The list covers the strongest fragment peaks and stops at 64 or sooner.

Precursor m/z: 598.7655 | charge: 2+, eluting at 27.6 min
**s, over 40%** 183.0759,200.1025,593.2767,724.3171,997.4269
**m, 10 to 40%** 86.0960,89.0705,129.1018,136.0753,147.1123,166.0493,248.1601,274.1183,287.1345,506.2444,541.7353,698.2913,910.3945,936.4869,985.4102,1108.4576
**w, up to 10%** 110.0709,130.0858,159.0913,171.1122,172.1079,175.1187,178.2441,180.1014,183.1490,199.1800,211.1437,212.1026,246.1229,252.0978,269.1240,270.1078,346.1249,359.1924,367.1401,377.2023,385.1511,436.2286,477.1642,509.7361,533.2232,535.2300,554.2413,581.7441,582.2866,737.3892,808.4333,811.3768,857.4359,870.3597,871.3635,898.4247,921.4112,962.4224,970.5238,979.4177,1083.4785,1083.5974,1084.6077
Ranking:
#1 AQSWMSEETK (99%)
Formula: C50H77N13O19S; Monoisotopic mass: 1195.5179 Da; Precursor mass error: -1.2 ppm; Share of listed intensity explained: 63%; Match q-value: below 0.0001
Fragment annotation: 997.4269 [y8]; 200.1025 [b2]; 724.3171 [y6]; 183.0759 [b2-NH3]; 593.2767 [y5]; 910.3945 [y7]; 129.1018 [y1-H2O]; 248.1601 [y2]; 287.1345 [b3]; 147.1123 [y1]; 274.1183 [int(SW)]; 1108.4576 [y9-NH3]; 506.2444 [y4]; 359.1924 [y3-H2O]; 269.1240 [b3-H2O]; 159.0913 [W immonium]; 979.4177 [y8-H2O]; 377.2023 [y3]; 554.2413 [y9-H2O(2+)]; 130.0858 [y1-NH3]; 270.1078 [b3-NH3]; 246.1229 [int(SW-CO)]; 172.1079 [a2]; 477.1642 [int(MSEE)]; 346.1249 [int(SEE)]

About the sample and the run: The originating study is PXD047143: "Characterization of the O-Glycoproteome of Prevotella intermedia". Species sampled: Prevotella intermedia ATCC 25611 = DSM 20706. Recorded for this sample: strain: ATCC 25611. Protease used: trypsin. The spectra were recorded on Orbitrap Fusion Lumos.